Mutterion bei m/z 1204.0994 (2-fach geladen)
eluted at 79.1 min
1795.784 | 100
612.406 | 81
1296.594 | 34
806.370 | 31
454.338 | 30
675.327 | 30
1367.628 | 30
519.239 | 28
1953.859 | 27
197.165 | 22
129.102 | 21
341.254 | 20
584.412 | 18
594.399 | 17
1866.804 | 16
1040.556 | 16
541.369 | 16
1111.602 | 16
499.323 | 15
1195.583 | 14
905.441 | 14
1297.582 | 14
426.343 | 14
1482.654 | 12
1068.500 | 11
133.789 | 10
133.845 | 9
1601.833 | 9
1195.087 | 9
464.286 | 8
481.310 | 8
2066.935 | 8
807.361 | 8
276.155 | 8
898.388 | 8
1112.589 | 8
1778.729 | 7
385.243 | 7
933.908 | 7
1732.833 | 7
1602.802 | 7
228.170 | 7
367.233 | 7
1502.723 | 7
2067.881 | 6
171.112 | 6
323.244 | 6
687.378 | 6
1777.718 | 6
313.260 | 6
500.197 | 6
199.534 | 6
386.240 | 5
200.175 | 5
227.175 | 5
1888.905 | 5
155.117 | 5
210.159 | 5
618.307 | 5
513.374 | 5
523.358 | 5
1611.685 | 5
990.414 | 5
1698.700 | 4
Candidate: KVIISAPSEDAPMYVMGVNEEK [secure]
Modifications: none | Elemental formula: C105H171N25O35S2 | Monoisotopic mass: 2406.1811 Da | Precursor mass error: +1.3 ppm | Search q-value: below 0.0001 | Neutral mass: 2406.184 Da | Order not shown by the fragments: K1-V2, P7-S8, P12-M13, N19-E20, E21-K22
Labelled peaks: y1-H2O (129.102), a2 (200.175), b2-H2O (210.159), int(II) (227.175), b2 (228.170), y2 (276.155), a3 (313.260), b3-H2O (323.244), b3 (341.254), int(IISA) (385.243), a4 (426.343), b4 (454.338), int(PSEDA) (500.197), a5 (513.374), y4 (519.239), b5-H2O (523.358), b5 (541.369), a6 (584.412), b6-H2O (594.399), b6 (612.406), y5 (618.307), y6 (675.327), y7 (806.370), y16++ (898.388), y8 (905.441), y17++ (933.908), b10 (1040.556), y9 (1068.500), b11 (1111.602), precursor-H2O++ (1195.087), precursor-NH3++ (1195.583), y11 (1296.594), y12 (1367.628), y13 (1482.654), b15 (1601.833), y14 (1611.685), y16 (1795.784), y17 (1866.804), y18 (1953.859), y19 (2066.935)

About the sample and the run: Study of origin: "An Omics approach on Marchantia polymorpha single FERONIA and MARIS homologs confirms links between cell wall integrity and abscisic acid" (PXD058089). Material from Marchantia polymorpha was analysed. Sample details: run type: fraction series; material: thallus with rhizoids; pooled conditions: Tak-1, Tak-2, Mpfer-1, Mpmri-1; extract: strong cation exchange fractionation; fraction: SCX fraction 8. The proteins were cleaved with trypsin. Instrument and fragmentation method: Q Exactive Plus, HCD.